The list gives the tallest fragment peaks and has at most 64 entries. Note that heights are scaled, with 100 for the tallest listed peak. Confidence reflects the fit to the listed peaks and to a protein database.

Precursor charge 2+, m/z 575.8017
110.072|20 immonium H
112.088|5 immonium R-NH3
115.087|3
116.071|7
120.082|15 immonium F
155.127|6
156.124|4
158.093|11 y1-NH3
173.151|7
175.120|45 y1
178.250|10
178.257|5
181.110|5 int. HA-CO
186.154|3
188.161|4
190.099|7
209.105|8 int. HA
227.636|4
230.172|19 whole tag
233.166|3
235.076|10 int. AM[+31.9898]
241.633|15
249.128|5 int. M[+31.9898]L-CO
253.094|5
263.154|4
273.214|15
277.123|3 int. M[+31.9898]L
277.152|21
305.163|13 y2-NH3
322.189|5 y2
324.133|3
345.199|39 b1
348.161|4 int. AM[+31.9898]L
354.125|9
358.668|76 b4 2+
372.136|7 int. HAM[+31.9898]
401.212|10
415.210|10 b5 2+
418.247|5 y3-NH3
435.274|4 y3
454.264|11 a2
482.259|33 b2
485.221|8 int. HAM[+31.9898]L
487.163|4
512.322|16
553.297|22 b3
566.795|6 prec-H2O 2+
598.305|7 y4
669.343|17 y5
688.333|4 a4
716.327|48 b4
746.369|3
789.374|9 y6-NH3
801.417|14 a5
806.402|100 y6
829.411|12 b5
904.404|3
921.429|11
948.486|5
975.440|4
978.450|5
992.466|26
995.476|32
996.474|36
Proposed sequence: [+229.1629]-DHAM[+31.9898]LFR
Confidence: probable, 90%
PTMs: a TMT 6/10/11-plex tag on the N-terminus and dioxidation on M4
Formula: C47[13C]4H80N13[15N]O14S
Share of listed intensity explained: 67%
Cleavages seen: 6 of 6
Species: Desulfitobacterium hafniense
Stretches of unproven order: none

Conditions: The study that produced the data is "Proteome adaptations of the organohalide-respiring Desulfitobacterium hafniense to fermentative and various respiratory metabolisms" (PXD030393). This one is from Desulfitobacterium hafniense DCB-2. Sample details: strain: DCB-2; material: cells; extract: OFF-Gel peptide fraction; fraction: 10. The proteins underwent trypsin digestion. Spectra from Orbitrap Fusion Lumos, fragmentation method HCD.